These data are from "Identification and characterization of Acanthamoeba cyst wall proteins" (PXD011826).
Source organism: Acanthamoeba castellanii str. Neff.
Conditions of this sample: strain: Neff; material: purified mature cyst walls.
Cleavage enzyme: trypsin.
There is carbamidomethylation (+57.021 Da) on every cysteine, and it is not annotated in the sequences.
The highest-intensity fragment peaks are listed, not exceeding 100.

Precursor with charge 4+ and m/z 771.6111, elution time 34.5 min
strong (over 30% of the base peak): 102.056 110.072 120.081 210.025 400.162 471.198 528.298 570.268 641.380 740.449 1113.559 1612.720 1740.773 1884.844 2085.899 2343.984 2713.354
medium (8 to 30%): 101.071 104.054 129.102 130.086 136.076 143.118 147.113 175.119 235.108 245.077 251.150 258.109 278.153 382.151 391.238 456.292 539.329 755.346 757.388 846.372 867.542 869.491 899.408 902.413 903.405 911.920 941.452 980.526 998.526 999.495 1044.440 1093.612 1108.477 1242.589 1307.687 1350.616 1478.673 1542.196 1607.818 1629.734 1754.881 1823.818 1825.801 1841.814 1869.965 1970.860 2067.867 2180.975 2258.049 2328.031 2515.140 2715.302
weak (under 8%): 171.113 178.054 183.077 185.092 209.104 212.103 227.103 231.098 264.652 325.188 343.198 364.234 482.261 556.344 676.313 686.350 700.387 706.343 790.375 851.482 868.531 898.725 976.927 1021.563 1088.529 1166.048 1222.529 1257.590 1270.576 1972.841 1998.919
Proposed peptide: DFHAVGQFYERFDQTEDEEVLHLMK [near certain, 99%]
Modified residues: none
Elemental formula: C138H199N35O44S
Matched intensity: 59%
Bonds covered: 18 of 24
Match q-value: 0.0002
Observed mass: 3082.415 Da
Peak annotations: 147.113: y1 +K | 278.153: y2 +M | 391.238: y3 +L | 528.298: y4 +H | 264.652: y4²⁺ | 641.380: y5 +L | 740.449: y6 +V | 869.491: y7 +E | 998.526: y8 +E | 1113.559: y9 +D | 1242.589: y10 +E | 1257.590: y20²⁺ | 400.162: b3 +DFH | 471.198: b4 +A | 570.268: b5 +V | 755.346: b7 +GQ | 902.413: b8 +F | 1350.616: b11 +YER | 1612.720: b13 +FD | 1740.773: b14 +Q | 1841.814: b15 +T | 1970.860: b16 +E | 2085.899: b17 +D | 2343.984: b19 +EE | 129.102: y1-H2O | 130.086: y1-NH3 | 851.482: y7-H2O | 980.526: y8-H2O | 382.151: b3-H2O | 1823.818: b15-H2O | 976.927: b16-H2O²⁺ | 2067.867: b17-H2O | 235.108: a2 | 143.118: int AV-CO | 171.113: int AV | 209.104: int HA | 231.098: int TE | 245.077: int ED | 251.150: int LH | 364.234: int LHL | 101.071: Imm-Q | 102.056: Imm-E | 104.054: Imm-M | 110.072: Imm-H | 120.081: Imm-F | 136.076: Imm-Y